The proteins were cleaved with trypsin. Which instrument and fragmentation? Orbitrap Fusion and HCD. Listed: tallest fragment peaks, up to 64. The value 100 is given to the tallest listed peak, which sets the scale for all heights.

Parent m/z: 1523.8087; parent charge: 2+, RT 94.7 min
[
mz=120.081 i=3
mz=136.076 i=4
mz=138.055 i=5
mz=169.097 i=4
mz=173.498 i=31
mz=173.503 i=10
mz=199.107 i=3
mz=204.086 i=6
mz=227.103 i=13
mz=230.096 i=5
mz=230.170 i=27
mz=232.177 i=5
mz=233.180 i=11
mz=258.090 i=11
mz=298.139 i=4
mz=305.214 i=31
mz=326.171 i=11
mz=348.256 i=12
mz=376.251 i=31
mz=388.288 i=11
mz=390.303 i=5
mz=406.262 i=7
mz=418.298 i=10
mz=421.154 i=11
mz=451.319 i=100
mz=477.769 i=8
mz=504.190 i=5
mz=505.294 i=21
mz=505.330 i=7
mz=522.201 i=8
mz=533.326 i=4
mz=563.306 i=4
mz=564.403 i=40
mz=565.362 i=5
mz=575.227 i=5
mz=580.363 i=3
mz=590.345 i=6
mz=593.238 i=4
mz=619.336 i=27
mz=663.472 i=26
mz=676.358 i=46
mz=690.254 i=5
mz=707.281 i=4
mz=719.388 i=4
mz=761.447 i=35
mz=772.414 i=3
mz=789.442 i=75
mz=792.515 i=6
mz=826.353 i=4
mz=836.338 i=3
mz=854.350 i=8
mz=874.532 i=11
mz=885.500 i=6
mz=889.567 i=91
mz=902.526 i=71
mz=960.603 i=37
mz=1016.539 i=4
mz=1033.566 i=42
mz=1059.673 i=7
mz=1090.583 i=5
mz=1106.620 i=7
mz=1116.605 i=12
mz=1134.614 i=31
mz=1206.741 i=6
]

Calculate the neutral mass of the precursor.
3045.603 Da, which is the difference m/z − 1.00728 multiplied by 2.

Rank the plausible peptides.
(tmtpro)-AENGLLMTPC(cam)YTANFVAPEVLK(tmtpro) (99%)

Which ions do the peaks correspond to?
451.319 y1, 889.567 y5, 789.442 b5, 902.526 b6, 676.358 b4, 1033.566 b7, 564.403 y2, 960.603 y6, 761.447 a5, 305.214 tag ion, 376.251 b1, 1134.614 b8, 619.336 b3, 663.472 y3, 505.294 b2, 227.103 int. PE, 348.256 a1, 1116.605 b8-18, 258.090 int. PC(cam), 326.171 int. PEV, 874.532 a6, 421.154 int. PC(cam)Y, 522.201 int. TPC(cam)Y, 1106.620 a8, 1059.673 y7, 792.515 y4, 885.500 b6-17, 1206.741 y8, 230.096 int. PC(cam)-28, 707.281 int. PC(cam)YTAN, 136.076 imm. Y, 169.097 int. AP, 1016.539 b7-17, 298.139 int. APE, 593.238 int. PC(cam)YTA, 772.414 b5-17, 120.081 imm. F, 199.107 int. TP

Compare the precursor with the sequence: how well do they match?
Error -4.5 ppm vs. calculated m/z 1523.8155.